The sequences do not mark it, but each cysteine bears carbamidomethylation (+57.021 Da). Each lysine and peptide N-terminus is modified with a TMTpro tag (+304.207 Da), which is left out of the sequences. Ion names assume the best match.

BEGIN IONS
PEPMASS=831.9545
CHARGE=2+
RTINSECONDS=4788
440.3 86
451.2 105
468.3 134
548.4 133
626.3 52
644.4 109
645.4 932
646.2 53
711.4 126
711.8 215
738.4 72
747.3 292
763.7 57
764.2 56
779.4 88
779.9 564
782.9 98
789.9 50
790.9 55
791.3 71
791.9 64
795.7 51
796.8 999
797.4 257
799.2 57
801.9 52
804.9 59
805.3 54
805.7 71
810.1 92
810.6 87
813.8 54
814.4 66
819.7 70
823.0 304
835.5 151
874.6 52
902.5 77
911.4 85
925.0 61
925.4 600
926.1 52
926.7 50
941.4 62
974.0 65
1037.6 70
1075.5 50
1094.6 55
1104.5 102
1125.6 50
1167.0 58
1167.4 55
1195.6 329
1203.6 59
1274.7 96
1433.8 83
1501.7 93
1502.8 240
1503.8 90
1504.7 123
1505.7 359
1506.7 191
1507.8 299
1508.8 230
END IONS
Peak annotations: {"a1+": 440.3, "b1+": 468.3, "b3+": 626.3, "p-H2O++": 823.0, "y7+": 835.5, "b6+": 941.4, "y9+": 1037.6, "b7+": 1104.5, "y11+": 1195.6, "b8+": 1203.6, "b9+": 1274.7}
Best match: YGTSDLYVALTR [0.90]
Modifications: only the fixed ones
Theoretical neutral mass: 1661.8949 Da
Precursor mass error: -0.3 ppm
Matched intensity: 15%
Bonds covered: 7 of 11
Source protein: Superfamily I DNA and RNA helicase (KY5_5575, A0A291QGL5)
Organism: Streptomyces formicae
Stretches of unproven order: G2-T3, S4-D5, L10-R12

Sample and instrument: The sample derives from Streptomyces formicae. Sample conditions: material: whole-cell biomass; medium: SFM agar; time: 5 days growth. Digestion enzyme: trypsin. Fragmentation by CID; spectra measured on Orbitrap Eclipse. Fragments were measured at unit resolution, so match them within 0.5 m/z.